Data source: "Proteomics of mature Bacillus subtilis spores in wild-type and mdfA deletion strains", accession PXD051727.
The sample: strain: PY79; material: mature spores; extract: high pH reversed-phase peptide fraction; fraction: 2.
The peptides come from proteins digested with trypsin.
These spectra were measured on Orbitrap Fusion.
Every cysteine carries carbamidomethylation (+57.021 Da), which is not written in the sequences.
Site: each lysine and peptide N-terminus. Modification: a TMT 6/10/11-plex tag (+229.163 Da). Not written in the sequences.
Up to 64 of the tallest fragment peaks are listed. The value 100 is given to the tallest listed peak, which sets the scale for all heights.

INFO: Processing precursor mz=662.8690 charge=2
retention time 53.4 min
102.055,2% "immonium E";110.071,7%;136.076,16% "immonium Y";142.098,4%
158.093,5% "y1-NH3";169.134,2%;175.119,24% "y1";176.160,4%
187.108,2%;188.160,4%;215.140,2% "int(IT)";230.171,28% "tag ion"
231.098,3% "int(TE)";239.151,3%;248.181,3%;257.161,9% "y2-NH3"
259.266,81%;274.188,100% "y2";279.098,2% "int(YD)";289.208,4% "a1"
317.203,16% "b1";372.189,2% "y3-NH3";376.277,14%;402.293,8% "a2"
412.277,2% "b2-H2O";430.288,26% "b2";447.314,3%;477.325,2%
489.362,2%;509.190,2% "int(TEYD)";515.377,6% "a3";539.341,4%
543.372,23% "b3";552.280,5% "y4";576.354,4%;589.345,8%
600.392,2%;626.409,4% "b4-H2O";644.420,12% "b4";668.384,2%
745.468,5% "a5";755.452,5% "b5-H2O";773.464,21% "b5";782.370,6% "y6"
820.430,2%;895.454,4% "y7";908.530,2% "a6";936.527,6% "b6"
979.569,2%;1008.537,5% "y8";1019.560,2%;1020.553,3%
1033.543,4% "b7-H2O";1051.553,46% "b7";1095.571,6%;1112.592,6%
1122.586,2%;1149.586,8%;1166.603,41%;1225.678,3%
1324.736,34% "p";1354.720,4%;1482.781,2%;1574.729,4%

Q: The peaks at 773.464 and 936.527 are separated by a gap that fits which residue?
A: The spacing of 163.063 matches tyrosine (Y), whose residue mass is 163.063.

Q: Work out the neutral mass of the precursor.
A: From (m/z − 1.00728) × 2 we get 1323.723 Da.

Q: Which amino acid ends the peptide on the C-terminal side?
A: R (arginine).

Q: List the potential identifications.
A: SLITEYDVR
Conf.: 99%

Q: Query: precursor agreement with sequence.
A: The mass error is -0.2 ppm, as the calculated m/z is 662.8691.

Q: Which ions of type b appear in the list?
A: b1, b2, b3, b4, b5, b6 and b7.

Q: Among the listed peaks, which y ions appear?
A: y1, y2, y4, y6, y7 and y8.

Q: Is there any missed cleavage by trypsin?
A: Count: 0.